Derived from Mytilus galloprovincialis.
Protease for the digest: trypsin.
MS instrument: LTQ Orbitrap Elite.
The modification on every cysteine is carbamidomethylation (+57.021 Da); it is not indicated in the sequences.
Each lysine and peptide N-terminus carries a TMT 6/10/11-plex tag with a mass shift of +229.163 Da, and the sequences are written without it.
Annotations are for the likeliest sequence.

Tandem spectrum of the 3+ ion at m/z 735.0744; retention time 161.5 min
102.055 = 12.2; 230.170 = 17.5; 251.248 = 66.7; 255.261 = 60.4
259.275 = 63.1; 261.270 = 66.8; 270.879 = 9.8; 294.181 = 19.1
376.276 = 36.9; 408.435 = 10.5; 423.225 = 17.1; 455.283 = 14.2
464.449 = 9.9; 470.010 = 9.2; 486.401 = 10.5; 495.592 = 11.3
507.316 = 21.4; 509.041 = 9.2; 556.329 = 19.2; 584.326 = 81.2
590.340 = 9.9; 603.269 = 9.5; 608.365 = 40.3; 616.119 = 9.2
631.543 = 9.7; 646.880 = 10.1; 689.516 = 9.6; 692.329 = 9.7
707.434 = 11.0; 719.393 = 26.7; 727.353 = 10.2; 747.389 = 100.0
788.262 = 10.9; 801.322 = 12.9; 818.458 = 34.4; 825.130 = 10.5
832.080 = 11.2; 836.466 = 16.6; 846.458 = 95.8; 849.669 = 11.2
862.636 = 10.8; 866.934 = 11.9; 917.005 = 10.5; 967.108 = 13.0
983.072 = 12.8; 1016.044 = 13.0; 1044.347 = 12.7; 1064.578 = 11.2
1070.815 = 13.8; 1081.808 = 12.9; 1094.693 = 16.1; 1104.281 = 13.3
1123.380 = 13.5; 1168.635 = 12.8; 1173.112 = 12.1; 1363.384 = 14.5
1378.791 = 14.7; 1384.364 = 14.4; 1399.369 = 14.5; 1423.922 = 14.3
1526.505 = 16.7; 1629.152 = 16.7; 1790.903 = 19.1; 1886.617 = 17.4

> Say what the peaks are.
376.276: y1 +K, 507.316: y2 +M, 608.365: y3 +T, 707.434: y4 +V, 455.283: b3 +GPA, 584.326: b4 +E, 747.389: b5 +Y, 846.458: b6 +V, 556.329: a4, 719.393: a5, 818.458: a6, 294.181: internal VPP, 423.225: internal PPVE, 102.055: E immonium, 230.170: intact tag

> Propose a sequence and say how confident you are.
#1 GPAEYVPPVEVEVTMK, probability 0.99

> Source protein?
Major vault protein (MGAL_10B032723, A0A8B6C603), residues 411 to 426.

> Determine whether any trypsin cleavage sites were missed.
No.